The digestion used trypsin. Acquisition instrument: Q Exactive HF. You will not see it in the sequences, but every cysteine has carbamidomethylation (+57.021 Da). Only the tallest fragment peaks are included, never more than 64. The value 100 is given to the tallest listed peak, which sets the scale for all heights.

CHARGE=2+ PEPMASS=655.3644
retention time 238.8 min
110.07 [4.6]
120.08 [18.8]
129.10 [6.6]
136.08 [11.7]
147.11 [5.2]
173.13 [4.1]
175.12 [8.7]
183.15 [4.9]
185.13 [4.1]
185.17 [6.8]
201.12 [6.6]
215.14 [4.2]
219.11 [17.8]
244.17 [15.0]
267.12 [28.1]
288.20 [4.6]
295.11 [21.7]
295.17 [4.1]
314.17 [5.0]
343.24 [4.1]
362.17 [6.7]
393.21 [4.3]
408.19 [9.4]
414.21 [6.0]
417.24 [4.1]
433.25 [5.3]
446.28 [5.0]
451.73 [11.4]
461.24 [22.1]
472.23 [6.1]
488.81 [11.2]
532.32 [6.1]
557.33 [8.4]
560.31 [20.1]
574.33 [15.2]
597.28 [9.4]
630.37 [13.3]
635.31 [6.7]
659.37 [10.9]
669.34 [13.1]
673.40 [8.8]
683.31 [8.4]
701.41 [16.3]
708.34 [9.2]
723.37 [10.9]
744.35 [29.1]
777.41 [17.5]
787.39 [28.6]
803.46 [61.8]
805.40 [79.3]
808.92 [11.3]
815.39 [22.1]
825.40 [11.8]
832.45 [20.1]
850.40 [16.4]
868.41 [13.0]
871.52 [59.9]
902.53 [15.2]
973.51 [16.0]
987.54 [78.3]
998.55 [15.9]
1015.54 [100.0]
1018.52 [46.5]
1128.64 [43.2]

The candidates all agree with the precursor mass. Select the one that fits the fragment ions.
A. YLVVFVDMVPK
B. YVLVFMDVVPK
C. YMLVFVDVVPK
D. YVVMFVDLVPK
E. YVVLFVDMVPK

Answer: C

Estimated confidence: 99%
Ions assigned:
147.11 y(1)
244.17 y(2)
343.24 y(3)
557.33 y(5)
803.46 y(7)
902.53 y(8)
295.11 b(2)
408.19 b(3)
868.41 b(7)
129.10 y(1)-H2O
1128.64 y(10)-H2O
850.40 b(7)-H2O
267.12 a(2)
314.17 internal VDV
362.17 internal FVD
461.24 internal VFVD
120.08 F immonium
136.08 Y immonium